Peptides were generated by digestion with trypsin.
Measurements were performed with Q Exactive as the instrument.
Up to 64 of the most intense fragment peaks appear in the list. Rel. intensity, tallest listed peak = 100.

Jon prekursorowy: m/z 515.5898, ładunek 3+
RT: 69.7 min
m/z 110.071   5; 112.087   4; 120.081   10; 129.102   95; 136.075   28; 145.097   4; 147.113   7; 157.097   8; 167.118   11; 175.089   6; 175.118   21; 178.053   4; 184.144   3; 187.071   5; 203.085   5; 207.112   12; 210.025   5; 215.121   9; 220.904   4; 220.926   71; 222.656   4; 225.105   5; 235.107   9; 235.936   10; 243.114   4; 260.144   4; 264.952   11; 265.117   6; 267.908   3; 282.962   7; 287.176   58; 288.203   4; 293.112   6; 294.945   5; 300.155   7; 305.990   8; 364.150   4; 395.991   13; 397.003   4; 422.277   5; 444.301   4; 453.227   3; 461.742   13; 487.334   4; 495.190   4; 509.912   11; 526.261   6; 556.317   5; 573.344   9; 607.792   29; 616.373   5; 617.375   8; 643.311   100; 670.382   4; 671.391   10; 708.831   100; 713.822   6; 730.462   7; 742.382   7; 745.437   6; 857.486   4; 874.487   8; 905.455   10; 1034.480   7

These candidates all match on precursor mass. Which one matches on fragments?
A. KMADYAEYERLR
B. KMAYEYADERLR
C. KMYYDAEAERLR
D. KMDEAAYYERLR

Option B, KMAYEYADERLR. b and y ion matches: 10 for A, 12 for B, 9 for C and 9 for D.

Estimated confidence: 0.99
Explained peaks: 175.12 is y1; 288.20 is y2; 444.30 is y3; 222.66 is y3²⁺; 573.34 is y4; 287.18 is y4²⁺; 461.74 is y7²⁺; 526.26 is y8²⁺; 607.79 is y9²⁺; 643.31 is y10²⁺; 708.83 is y11²⁺; 260.14 is b2; 556.32 is y4-NH3; 742.38 is y6-NH3; 905.46 is y7-NH3; 453.23 is y7-NH3²⁺; 1034.48 is y8-NH3; 243.11 is b2-NH3; 509.91 is precursor-NH3³⁺; 175.09 is internal-MA-CO; 187.07 is internal-AD; 203.09 is internal-MA; 207.11 is internal-AY-CO; 235.11 is internal-AY; 265.12 is internal-YE-CO; 293.11 is internal-YE; 364.15 is internal-AYE; 495.19 is internal-MAYE; 112.09 is R-NH3 immonium; 136.08 is Y immonium